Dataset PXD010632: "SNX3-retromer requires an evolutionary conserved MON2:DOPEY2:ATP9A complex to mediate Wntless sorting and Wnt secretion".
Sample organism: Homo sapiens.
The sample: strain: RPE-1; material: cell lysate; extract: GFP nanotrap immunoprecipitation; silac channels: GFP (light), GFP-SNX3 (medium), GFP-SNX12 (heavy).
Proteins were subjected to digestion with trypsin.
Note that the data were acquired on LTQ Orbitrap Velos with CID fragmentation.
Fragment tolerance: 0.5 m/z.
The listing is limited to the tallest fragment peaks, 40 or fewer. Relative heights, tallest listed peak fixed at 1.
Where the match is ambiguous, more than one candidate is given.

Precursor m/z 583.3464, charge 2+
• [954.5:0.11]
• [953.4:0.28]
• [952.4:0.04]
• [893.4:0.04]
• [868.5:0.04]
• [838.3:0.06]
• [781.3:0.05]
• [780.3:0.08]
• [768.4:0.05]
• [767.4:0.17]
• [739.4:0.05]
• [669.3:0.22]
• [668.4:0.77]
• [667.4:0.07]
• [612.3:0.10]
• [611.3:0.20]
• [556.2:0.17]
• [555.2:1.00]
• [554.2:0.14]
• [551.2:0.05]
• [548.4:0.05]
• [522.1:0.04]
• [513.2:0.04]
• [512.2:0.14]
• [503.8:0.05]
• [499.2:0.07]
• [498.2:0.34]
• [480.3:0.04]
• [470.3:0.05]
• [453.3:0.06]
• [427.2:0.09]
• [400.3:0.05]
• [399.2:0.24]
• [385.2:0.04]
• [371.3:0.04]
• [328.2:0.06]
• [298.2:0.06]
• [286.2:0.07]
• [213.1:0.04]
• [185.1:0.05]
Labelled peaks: {"y5": 555.2, "y6": 668.4, "y4 or b5": 498.2, "y9": 953.4, "b4": 399.2, "y6 13C": 669.3, "b6": 611.3, "y7": 767.4, "y5 13C": 556.2, "y9 13C": 954.5, "b6 13C": 612.3, "y3": 427.2, "b3": 328.2, "y8": 838.3, "y2": 298.2, "b8": 739.4, "a5": 470.3, "y7 13C": 768.4, "b4 13C": 400.3, "b9": 868.5, "a4": 371.3, "b2": 213.1}
Assignment: LVDAVLGAEIR[+10.0083] - 99%
Mods: a heavy SILAC label on R11
Error: +3.5 ppm
Share of listed intensity explained: 79%
Cleavages seen: 7 of 10
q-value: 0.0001
Source protein: Protein deacetylase HDAC6 (HDAC6, Q9UBN7)
Position in protein: 194-204
Protein's organism: Homo sapiens
Neutral mass: 1164.678 Da
Residues whose order the peaks leave open: L1-V2, G7-A8, I10-R11